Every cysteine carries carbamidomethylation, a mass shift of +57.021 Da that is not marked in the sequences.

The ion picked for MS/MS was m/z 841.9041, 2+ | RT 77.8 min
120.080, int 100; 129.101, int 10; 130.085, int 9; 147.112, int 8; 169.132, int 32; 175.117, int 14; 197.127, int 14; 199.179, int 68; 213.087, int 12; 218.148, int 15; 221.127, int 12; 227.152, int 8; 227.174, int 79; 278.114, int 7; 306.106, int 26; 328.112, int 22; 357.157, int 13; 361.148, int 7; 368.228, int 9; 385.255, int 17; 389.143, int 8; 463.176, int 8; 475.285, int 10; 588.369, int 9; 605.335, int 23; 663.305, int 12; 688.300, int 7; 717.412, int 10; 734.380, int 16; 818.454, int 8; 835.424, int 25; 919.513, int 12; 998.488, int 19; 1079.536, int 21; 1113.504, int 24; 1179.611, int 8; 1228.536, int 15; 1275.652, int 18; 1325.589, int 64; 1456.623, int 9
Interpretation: ILMPDDYTEGYPLR 0.99
Modifications: none
Molecular formula: C76H115N17O24S
Calculated mass: 1681.8022 Da
Bond coverage: 10 of 13
From protein: NADH-quinone oxidoreductase subunit C (nuoC, A0A0K2G6P8)
Position in protein: 130-143
Species: Nitrospira moscoviensis
Assigned peaks: {"y1": 175.117, "y3": 385.255, "y5": 605.335, "y6": 734.380, "y7": 835.424, "y8": 998.488, "y9": 1113.504, "y10": 1228.536, "y11": 1325.589, "y11^2+": 663.305, "y12": 1456.623, "b2": 227.174, "y3-17": 368.228, "a2": 199.179, "internal PD": 213.087, "internal PDD": 328.112}

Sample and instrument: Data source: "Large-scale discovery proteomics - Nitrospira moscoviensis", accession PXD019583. Species: Nitrospira moscoviensis. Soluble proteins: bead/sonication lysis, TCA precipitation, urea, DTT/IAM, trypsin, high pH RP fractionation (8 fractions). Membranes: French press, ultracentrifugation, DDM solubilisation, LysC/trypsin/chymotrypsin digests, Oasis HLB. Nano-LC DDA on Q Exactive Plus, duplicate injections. Experimental condition: run type: fraction series; strain: M-1; genome: NZ_CP011801.1; material: cells; medium: NOB mineral salts medium with nitrite; setting: membrane bioreactor, steady state; extract: soluble protein fraction, high pH reversed-phase fractionated; fraction: high pH fraction 4. The digest was prepared with trypsin.